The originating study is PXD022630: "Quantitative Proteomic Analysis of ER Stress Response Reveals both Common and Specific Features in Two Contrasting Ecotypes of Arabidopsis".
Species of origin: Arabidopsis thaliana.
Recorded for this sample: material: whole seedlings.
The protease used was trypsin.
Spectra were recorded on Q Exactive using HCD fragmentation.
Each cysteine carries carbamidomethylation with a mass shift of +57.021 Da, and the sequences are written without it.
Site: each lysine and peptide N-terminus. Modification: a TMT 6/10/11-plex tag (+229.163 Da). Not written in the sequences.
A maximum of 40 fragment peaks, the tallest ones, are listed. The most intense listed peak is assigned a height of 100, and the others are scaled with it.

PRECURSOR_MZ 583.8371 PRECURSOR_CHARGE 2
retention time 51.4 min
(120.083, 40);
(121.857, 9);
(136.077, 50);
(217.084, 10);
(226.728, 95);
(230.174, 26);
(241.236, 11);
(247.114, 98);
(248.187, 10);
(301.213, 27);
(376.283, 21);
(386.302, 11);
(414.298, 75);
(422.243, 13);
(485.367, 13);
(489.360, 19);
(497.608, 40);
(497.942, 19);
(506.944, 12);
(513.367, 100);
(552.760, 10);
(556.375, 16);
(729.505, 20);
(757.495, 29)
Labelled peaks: 247.11: y2+ +PM, 301.21: b1+ +A, 414.30: b2+ +L, 513.37: b3+ +V, 757.50: b5+ +PF, 386.30: a2+, 485.37: a3+, 729.51: a5+, 120.08: F immonium, 136.08: Y immonium, 230.17: whole tag
Leading candidate: ALVPFYPM - secure, 99%
Modifications: only the fixed ones
Theoretical neutral mass: 1165.6408 Da
Bonds covered: 5 of 7
Precursor neutral mass: 1165.660 Da
Specificity: one end was not made by the enzyme
Order not shown by the fragments: P4-F5, P7-M8